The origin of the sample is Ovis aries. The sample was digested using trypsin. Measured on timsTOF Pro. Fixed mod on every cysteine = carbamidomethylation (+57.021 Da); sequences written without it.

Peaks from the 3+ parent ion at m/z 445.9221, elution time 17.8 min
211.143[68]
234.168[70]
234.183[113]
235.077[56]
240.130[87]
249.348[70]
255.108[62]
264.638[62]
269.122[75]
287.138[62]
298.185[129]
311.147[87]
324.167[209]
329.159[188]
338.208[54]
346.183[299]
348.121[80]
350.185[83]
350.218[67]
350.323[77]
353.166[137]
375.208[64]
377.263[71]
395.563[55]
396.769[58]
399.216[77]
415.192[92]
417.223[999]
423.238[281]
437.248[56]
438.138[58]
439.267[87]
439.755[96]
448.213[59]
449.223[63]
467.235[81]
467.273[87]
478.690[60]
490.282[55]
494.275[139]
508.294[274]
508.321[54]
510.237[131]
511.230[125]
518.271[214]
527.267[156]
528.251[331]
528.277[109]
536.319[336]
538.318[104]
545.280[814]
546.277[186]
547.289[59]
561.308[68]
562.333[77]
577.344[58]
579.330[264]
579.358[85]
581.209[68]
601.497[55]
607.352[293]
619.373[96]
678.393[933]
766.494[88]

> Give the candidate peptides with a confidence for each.
VSHVLAALQAGNR
Match probability: 99%

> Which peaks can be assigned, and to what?
y3 = 346.183, y4 = 417.223, y5 = 545.280, b3 = 324.167, b4 = 423.238, b5 = 536.319, b6 = 607.352, b7 = 678.393, y3-NH3 = 329.159, y5-NH3 = 528.251, a6 = 579.358, HVL internal = 350.218, SHVL internal = 437.248